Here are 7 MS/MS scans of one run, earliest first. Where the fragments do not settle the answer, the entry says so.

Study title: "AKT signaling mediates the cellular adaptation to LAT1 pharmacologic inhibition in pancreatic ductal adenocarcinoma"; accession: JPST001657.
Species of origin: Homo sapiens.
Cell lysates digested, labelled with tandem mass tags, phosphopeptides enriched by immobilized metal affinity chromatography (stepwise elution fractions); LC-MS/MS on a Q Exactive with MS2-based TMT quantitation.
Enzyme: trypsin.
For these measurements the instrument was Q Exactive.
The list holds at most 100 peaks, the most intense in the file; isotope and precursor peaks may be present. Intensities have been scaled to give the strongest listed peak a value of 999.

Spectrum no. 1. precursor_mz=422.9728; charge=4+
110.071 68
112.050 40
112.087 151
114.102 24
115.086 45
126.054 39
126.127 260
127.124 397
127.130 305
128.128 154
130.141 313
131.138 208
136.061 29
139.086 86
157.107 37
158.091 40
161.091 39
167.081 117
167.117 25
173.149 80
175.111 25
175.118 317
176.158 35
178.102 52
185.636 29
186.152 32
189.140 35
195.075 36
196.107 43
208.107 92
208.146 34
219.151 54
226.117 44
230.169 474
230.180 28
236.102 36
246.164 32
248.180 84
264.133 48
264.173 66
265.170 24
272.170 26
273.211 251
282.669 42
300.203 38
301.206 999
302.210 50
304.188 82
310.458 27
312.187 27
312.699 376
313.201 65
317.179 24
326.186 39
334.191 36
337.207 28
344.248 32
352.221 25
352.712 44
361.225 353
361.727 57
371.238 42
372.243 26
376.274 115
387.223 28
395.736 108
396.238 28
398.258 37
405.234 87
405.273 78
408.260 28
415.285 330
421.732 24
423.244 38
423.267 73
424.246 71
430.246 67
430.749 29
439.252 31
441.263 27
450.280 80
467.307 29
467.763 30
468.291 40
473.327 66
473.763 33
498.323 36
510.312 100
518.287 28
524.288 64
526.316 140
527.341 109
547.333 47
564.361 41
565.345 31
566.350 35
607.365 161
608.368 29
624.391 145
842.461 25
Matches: {"(tmt)-APQTSSS(ph)PPPVRR": "95%"}
Peak annotations: y1+ = 175.118, y4+ = 527.341, y4++ = 264.173, y5+ = 624.391, y5++ = 312.699, y6++ = 361.225, b1+ = 301.206, b2+ = 398.258, b3+ = 526.316, y1-H2O+ = 157.107, y1-NH3+ = 158.091, y4-NH3+ = 510.312, y5-NH3+ = 607.365, y5-NH3++ = 304.188, y6-NH3++ = 352.712, y7-H3PO4++ = 395.736, y8-H3PO4++ = 439.252, a1+ = 273.211, a3+ = 498.323, int(PQ) = 226.117, int(PPVR) = 450.280, int(PPPVR) = 547.333, imm(R-NH3) = 112.087, whole tag = 230.169, reporter = 126.127, reporter = 127.124, reporter = 127.130, reporter = 128.128, reporter = 130.141, reporter = 131.138, b1+ M+1 = 302.210, y5++ M+1 = 313.201, y6++ M+1 = 361.727, y7-H3PO4++ M+1 = 396.238, y5-NH3+ M+1 = 608.368

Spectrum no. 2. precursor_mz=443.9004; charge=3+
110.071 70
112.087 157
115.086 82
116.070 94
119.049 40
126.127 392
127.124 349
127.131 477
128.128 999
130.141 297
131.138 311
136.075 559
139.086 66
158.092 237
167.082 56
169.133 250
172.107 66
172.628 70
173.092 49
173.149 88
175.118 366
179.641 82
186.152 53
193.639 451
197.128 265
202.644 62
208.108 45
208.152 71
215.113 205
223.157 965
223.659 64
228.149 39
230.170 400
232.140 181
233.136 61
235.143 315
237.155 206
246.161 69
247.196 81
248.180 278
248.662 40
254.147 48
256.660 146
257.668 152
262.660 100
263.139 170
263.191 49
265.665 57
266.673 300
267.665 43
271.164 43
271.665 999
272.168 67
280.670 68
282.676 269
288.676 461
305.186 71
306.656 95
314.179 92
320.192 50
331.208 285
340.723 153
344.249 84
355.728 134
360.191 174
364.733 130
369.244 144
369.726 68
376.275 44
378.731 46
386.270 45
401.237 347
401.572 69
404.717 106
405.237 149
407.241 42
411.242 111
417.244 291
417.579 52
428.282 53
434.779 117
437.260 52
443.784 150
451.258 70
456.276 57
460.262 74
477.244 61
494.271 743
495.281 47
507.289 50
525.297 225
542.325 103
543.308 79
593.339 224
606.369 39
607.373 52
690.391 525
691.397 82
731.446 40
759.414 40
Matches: {"(tmt)-RSS(ph)PVYVGR": "95%"}
Peak annotations: y1+ = 175.118, y2+ = 232.140, y3+ = 331.208, y4+ = 494.271, y5+ = 593.339, y6+ = 690.391, b1+ = 386.270, b1++ = 193.639, b2++ = 237.155, y1-NH3+ = 158.092, y2-NH3+ = 215.113, y3-NH3+ = 314.179, y4-NH3+ = 477.244, y7-H3PO4+ = 759.414, b2-NH3+ = 456.276, b2-H2O++ = 228.149, b3-H3PO4+ = 542.325, b3-H3PO4++ = 271.665, b4-H3PO4++ = 320.192, b5-H3PO4++ = 369.726, b6-H3PO4++ = 451.258, p-H3PO4+++ = 411.242, int(PVY) = 360.191, imm(R-NH3) = 112.087, imm(Y) = 136.075, whole tag = 230.170, reporter = 126.127, reporter = 127.124, reporter = 127.131, reporter = 128.128, reporter = 130.141, reporter = 131.138, b3-H3PO4++ M+1 = 272.168, y6+ M+1 = 691.397

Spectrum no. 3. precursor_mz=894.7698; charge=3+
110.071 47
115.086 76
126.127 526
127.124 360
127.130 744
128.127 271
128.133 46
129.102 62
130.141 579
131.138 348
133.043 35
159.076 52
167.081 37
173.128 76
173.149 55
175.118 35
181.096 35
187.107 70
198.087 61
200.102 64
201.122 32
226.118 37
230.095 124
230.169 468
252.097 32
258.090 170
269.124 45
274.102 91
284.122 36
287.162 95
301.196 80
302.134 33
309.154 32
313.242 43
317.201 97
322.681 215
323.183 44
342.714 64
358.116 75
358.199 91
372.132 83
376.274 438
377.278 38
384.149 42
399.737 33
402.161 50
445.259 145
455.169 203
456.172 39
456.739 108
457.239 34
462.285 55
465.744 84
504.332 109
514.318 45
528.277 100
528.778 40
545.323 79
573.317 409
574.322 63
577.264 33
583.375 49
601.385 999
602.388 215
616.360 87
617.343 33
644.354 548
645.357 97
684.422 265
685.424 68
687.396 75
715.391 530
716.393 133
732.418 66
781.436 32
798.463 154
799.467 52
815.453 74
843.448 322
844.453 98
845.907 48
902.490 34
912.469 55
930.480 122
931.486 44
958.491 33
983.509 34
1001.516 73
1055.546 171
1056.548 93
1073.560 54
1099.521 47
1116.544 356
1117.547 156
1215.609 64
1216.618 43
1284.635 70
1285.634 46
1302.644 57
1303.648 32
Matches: {"(tmt)-SQQAAQSADVSLNPC(cam)NT(ph)PQK(tmt)": "99%"}
Peak annotations: y1+ = 376.274, y2+ = 504.332, y3+ = 601.385, y3++ = 301.196, y7++ = 577.264, b1+ = 317.201, b2+ = 445.259, b3+ = 573.317, b4+ = 644.354, b5+ = 715.391, b6+ = 843.448, b7+ = 930.480, b8+ = 1001.516, b9+ = 1116.544, b10+ = 1215.609, b11+ = 1302.644, y3-H2O+ = 583.375, y4-H3PO4+ = 684.422, y4-H3PO4++ = 342.714, y5-H3PO4+ = 798.463, y5-H3PO4++ = 399.737, y6-H3PO4+ = 958.491, y7-H3PO4+ = 1055.546, y7-H3PO4++ = 528.277, b7-H2O+ = 912.469, b8-H2O+ = 983.509, b9-NH3+ = 1099.521, b11-H2O+ = 1284.635, a3+ = 545.323, a4+ = 616.360, a5+ = 687.396, a6+ = 815.453, a7+ = 902.490, int(SA) = 159.076, int(SL-CO) = 173.128, int(VS) = 187.107, int(QA) = 200.102, int(SL) = 201.122, int(PQ) = 226.118, int(PC(cam)-CO) = 230.095, int(PC(cam)) = 258.090, int(SAD) = 274.102, int(DVS-H2O) = 284.122, int(DVS) = 302.134, int(NPC(cam)) = 372.132, int(QSAD) = 402.161, imm(C(cam)) = 133.043, whole tag = 230.169, reporter = 126.127, reporter = 127.124, reporter = 127.130, reporter = 128.127, reporter = 128.133, reporter = 130.141, reporter = 131.138, y1+ M+1 = 377.278, y7-H3PO4++ M+1 = 528.778, b3+ M+1 = 574.322, y3+ M+1 = 602.388, b4+ M+1 = 645.357, y4-H3PO4+ M+1 = 685.424, b5+ M+1 = 716.393, y5-H3PO4+ M+1 = 799.467, b6+ M+1 = 844.453, b7+ M+1 = 931.486, y7-H3PO4+ M+1 = 1056.548, b9+ M+1 = 1117.547, b10+ M+1 = 1216.618, b11-H2O+ M+1 = 1285.634, b11+ M+1 = 1303.648

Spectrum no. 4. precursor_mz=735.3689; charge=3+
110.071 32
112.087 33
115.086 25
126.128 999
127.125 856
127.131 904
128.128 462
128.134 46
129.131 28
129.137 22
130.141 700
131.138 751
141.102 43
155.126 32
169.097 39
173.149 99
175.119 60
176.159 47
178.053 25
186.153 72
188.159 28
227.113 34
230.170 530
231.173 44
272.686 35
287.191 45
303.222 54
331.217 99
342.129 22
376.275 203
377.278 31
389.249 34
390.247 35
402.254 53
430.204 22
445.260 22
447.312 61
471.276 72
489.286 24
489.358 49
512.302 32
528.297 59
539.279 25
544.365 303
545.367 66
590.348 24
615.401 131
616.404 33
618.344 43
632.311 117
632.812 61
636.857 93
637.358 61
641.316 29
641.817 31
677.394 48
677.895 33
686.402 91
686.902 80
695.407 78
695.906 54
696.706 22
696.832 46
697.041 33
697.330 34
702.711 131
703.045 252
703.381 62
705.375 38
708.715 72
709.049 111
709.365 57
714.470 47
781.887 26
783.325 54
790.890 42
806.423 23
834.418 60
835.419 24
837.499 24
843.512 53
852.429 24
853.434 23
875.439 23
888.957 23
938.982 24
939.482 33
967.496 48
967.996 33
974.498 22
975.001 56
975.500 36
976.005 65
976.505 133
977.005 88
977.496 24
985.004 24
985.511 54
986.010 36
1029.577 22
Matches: {"(tmt)-TASFS(ph)ESRADEVAPAK(tmt)": "45%", "(tmt)-TAS(ph)FSESRADEVAPAK(tmt)": "40%", "(tmt)-TASFSES(ph)RADEVAPAK(tmt)": "15%"}
Peak annotations, assuming the first: y1+ = 376.275, y2+ = 447.312, y3+ = 544.365, y3++ = 272.686, y4+ = 615.401, y5+ = 714.470, y6+ = 843.512, y8+ = 1029.577, y10++ = 636.857, b1+ = 331.217, b2+ = 402.254, b3+ = 489.286, b3-H2O+ = 471.276, b4-H2O+ = 618.344, b5-H3PO4+ = 705.375, b6-H3PO4+ = 834.418, b8-H3PO4++ = 539.279, b10-H3PO4++ = 632.311, b11-H3PO4++ = 696.832, b13-H3PO4++ = 781.887, a1+ = 303.222, p-H3PO4+++ = 702.711, int(SRAD) = 430.204, imm(R-NH3) = 112.087, whole tag = 230.170, reporter = 126.128, reporter = 127.125, reporter = 127.131, reporter = 128.128, reporter = 128.134, reporter = 129.131, reporter = 129.137, reporter = 130.141, reporter = 131.138, whole tag M+1 = 231.173, y1+ M+1 = 377.278, y3+ M+1 = 545.367, y4+ M+1 = 616.404, b10-H3PO4++ M+1 = 632.812, y10++ M+1 = 637.358, b11-H3PO4++ M+1 = 697.330, p-H3PO4+++ M+1 = 703.045, p-H3PO4+++ M+2 = 703.381, b6-H3PO4+ M+1 = 835.419

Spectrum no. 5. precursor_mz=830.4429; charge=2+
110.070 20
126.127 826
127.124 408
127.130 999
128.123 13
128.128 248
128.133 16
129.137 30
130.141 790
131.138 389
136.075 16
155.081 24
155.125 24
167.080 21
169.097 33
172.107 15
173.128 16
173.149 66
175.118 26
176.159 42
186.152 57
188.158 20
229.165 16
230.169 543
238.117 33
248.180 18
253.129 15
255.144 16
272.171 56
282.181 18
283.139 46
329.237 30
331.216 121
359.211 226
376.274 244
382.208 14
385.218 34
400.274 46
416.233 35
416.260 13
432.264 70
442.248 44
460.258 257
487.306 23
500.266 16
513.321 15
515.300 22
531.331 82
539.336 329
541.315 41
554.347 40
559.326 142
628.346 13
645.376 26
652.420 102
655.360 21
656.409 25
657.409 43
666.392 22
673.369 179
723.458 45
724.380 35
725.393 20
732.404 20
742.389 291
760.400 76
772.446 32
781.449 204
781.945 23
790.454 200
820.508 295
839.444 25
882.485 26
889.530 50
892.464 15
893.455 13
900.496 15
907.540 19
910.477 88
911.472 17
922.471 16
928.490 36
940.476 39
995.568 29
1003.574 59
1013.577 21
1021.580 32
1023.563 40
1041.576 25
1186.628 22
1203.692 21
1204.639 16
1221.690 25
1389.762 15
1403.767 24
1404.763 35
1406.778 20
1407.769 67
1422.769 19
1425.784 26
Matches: {"(tmt)-ETVNS(ph)PAIYK(tmt)": "99%"}
Peak annotations: y1+ = 376.274, y2+ = 539.336, y3+ = 652.420, y4+ = 723.458, y5+ = 820.508, b1+ = 359.211, b2+ = 460.258, b3+ = 559.326, b4+ = 673.369, y6-H3PO4+ = 889.530, y7-H3PO4+ = 1003.574, y9-H3PO4+ = 1203.692, b2-H2O+ = 442.248, b3-H2O+ = 541.315, b4-H2O+ = 655.360, b5-H3PO4+ = 742.389, b6-H3PO4+ = 839.444, b7-H3PO4+ = 910.477, b8-H3PO4+ = 1023.563, b9-H3PO4+ = 1186.628, a1+ = 331.216, a2+ = 432.264, a3+ = 531.331, a4+ = 645.376, p-H3PO4++ = 781.449, int(PA) = 169.097, int(PAI) = 282.181, imm(Y) = 136.075, whole tag = 230.169, reporter = 126.127, reporter = 127.124, reporter = 127.130, reporter = 128.123, reporter = 128.128, reporter = 128.133, reporter = 129.137, reporter = 130.141, reporter = 131.138, p-H3PO4++ M+1 = 781.945

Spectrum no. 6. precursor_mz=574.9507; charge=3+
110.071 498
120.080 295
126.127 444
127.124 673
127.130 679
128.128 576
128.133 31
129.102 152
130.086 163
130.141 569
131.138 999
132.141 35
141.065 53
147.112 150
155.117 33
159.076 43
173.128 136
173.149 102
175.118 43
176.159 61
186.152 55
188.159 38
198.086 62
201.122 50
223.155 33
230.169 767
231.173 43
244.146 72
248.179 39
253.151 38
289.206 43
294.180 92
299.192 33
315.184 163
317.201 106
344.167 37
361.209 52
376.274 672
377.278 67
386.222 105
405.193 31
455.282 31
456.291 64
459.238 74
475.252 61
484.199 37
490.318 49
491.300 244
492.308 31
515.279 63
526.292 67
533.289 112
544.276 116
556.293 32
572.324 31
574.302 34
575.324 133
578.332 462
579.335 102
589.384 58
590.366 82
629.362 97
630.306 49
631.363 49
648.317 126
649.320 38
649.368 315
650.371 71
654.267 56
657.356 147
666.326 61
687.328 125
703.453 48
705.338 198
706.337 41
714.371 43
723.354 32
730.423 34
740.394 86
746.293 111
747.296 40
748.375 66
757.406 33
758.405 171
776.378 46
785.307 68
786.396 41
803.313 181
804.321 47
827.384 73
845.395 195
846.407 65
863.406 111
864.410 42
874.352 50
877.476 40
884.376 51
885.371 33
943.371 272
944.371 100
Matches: {"(tmt)-SS(ph)FDGASLASDK(tmt)": "95%"}
Peak annotations: y1+ = 376.274, y2+ = 491.300, y3+ = 578.332, y4+ = 649.368, b1+ = 317.201, b2+ = 484.199, b4+ = 746.293, b5+ = 803.313, b6+ = 874.352, y4-H2O+ = 631.363, b2-H3PO4+ = 386.222, b3-H3PO4+ = 533.289, b4-H3PO4+ = 648.317, b5-H3PO4+ = 705.338, b5-H2O+ = 785.307, b6-H3PO4+ = 776.378, b7-H3PO4+ = 863.406, b7-H2O+ = 943.371, a1+ = 289.206, int(AS-H2O) = 141.065, int(AS) = 159.076, int(SL-CO) = 173.128, int(SL) = 201.122, imm(F) = 120.080, whole tag = 230.169, reporter = 126.127, reporter = 127.124, reporter = 127.130, reporter = 128.128, reporter = 128.133, reporter = 130.141, reporter = 131.138, reporter M+1 = 132.141, whole tag M+1 = 231.173, y1+ M+1 = 377.278, y2+ M+1 = 492.308, y3+ M+1 = 579.335, b4-H3PO4+ M+1 = 649.320, y4+ M+1 = 650.371, b5-H3PO4+ M+1 = 706.337, b4+ M+1 = 747.296, b5+ M+1 = 804.321, b7-H3PO4+ M+1 = 864.410, b7-H2O+ M+1 = 944.371

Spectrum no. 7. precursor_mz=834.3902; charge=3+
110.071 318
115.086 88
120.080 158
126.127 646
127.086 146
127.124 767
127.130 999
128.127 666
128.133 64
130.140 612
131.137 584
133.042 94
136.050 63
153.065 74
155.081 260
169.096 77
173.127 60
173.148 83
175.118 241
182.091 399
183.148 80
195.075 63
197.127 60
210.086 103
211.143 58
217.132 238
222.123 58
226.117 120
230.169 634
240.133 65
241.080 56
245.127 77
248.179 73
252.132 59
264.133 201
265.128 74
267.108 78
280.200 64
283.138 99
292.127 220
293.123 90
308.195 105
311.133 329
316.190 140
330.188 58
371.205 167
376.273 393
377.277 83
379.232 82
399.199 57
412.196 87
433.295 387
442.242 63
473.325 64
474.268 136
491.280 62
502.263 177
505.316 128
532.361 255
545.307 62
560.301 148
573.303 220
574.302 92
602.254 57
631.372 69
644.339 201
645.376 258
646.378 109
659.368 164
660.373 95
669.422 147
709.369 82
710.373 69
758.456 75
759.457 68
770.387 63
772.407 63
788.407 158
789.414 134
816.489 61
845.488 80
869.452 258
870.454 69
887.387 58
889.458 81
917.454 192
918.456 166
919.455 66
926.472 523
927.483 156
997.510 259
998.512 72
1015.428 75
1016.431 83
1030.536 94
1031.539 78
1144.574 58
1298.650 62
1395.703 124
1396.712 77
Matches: {"(ac)-ST(ph)PPLAASGMAPGPFAGPQAQQAAR": "80%", "(ac)-S(ph)TPPLAASGMAPGPFAGPQAQQAAR": "15%"}
Peak annotations, assuming the first: y1+ = 175.118, y5+ = 573.303, y6+ = 644.339, y7+ = 772.407, y8+ = 869.452, y9+ = 926.472, y10+ = 997.510, y11+ = 1144.574, y13+ = 1298.650, y14+ = 1395.703, int(APG) = 226.117, int(PGP) = 252.132, int(GPQ) = 283.138, int(PPL) = 308.195, int(PPLA) = 379.232, int(PGPF) = 399.199, imm(F) = 120.080, reporter = 126.127, reporter = 127.124, reporter = 127.130, reporter = 128.127, reporter = 128.133, reporter = 130.140, reporter = 131.137, y5+ M+1 = 574.302, y8+ M+1 = 870.454, y9+ M+1 = 927.483, y10+ M+1 = 998.512, y14+ M+1 = 1396.712